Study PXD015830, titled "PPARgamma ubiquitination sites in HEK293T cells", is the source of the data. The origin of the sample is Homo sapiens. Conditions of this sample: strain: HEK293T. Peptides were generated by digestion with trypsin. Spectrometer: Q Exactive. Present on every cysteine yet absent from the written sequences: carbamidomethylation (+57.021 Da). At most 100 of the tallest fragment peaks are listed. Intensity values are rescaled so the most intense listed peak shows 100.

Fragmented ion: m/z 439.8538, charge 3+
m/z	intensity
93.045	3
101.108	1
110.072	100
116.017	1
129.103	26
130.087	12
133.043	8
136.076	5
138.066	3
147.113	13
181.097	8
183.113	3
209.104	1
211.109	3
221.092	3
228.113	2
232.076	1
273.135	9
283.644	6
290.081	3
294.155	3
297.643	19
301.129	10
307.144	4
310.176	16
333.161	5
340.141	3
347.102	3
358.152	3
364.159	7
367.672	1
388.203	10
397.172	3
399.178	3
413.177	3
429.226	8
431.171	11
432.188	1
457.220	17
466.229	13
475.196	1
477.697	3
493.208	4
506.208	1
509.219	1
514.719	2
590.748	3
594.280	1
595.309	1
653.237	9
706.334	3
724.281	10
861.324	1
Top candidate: HYGVHACEGCK
P(correct): 99%
PTMs: only the fixed ones
Elemental formula: C54H80N18O17S2
Calculated monoisotopic mass: 1316.5390 Da
Mass error: +0.4 ppm
Matched intensity: 77%
Cleavages seen: 10 of 10
Precursor neutral mass: 1316.540 Da
Termini: one end was not made by the enzyme
Stretches of unproven order: none
Labelled peaks: 147.113 y1; 307.144 y2; 493.208 y4; 653.237 y5; 724.281 y6; 861.324 y7; 431.171 y7^2; 509.219 y9^2; 590.748 y10^2; 301.129 b2; 358.152 b3; 457.220 b4; 594.280 b5; 297.643 b5^2; 333.161 b6^2; 413.177 b7^2; 477.697 b8^2; 506.208 b9^2; 129.103 y1-H2O; 130.087 y1-NH3; 475.196 y4-H2O; 340.141 b3-H2O; 273.135 a2; 429.226 a4; 209.104 internal HA; 221.092 internal YG; 232.076 internal AC; 290.081 internal CE; 294.155 internal GVH; 347.102 internal CEG; 101.108 immonium K; 110.072 immonium H; 133.043 immonium C(cam); 136.076 immonium Y